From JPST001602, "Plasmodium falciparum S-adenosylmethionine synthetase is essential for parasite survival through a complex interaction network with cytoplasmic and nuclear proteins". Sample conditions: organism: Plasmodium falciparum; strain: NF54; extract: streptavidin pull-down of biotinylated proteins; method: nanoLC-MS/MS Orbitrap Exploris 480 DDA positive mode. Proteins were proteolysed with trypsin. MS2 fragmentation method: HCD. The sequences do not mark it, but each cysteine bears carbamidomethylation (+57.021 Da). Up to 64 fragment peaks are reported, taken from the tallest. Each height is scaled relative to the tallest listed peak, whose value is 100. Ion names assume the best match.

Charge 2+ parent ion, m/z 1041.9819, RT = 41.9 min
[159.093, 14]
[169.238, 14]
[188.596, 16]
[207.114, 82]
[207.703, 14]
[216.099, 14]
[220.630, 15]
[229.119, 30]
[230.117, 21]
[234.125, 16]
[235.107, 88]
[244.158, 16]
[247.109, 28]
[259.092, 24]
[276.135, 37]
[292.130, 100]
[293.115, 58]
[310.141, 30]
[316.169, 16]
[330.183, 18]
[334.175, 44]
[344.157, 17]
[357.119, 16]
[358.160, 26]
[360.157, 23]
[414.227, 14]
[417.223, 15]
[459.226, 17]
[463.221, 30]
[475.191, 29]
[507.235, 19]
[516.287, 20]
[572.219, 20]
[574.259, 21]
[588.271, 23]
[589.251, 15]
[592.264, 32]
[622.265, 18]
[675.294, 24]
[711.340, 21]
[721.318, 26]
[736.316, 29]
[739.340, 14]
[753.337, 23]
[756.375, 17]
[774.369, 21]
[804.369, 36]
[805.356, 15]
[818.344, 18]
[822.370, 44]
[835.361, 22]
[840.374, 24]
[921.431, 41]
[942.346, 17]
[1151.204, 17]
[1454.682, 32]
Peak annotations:
310.141 → y2 +QY
235.107 → b2 +SF
334.175 → b3 +V
463.221 → b4 +E
592.264 → b5 +E
739.340 → b6 +F
840.374 → b7 +T
292.130 → y2-H2O
293.115 → y2-NH3
316.169 → b3-H2O
574.259 → b5-H2O
721.318 → b6-H2O
822.370 → b7-H2O
921.431 → b8-H2O
207.114 → a2
711.340 → a6
344.157 → int NTQ
358.160 → int VEE
First choice: SFVEEFTVVNTQMNFQY [high]
Modifications: none | Formula: C95H135N21O30S | Monoisotopic mass: 2081.9404 Da | Bonds covered: 7 of 16 | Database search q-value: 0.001 | Precursor neutral mass: 2081.949 Da | Order not shown by the fragments: S1-F2, V8-F15, Q16-Y17